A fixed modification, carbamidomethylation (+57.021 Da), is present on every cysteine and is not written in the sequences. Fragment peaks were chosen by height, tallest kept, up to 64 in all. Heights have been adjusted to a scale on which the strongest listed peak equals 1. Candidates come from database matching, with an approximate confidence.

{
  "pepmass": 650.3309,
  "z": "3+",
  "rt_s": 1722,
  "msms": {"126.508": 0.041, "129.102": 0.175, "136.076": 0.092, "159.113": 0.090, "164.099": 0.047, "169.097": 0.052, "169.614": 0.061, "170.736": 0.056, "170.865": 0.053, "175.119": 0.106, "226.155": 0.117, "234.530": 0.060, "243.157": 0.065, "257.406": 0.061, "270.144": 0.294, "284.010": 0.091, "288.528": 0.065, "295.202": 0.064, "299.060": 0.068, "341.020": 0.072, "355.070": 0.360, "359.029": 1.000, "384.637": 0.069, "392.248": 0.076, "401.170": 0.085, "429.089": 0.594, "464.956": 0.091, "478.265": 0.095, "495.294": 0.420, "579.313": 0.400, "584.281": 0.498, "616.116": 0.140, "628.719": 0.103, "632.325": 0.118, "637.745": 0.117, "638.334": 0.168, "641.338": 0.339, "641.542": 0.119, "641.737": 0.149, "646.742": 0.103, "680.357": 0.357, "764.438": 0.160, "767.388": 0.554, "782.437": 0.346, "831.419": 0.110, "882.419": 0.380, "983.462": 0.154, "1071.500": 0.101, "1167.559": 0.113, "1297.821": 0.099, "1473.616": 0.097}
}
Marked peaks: {"a2": 159.113, "b2-H2O": 169.097, "y1": 175.119, "internal PK": 226.155, "b3-H2O": 270.144, "internal PSTD": 401.170, "y4": 478.265, "b5-H2O": 495.294, "y5": 579.313, "y11++": 584.281, "y6": 680.357, "b8-H2O": 764.438, "y7": 767.388, "b8": 782.437, "y16++": 831.419, "y8": 882.419, "y9": 983.462, "y11": 1167.559}
Plausible peptides:
1. VSTPKPATPSTDSTTTTTR: 0.99
Formula: C80H137N23O33; Precursor error: -2.1 ppm; Explained intensity: 47%; Protein's organism: Homo sapiens; Stretches of unproven order: V1-T3, P4-T8, P9-S10

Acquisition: The material is from Homo sapiens. The proteins had been digested by trypsin. How were the ions fragmented? By HCD.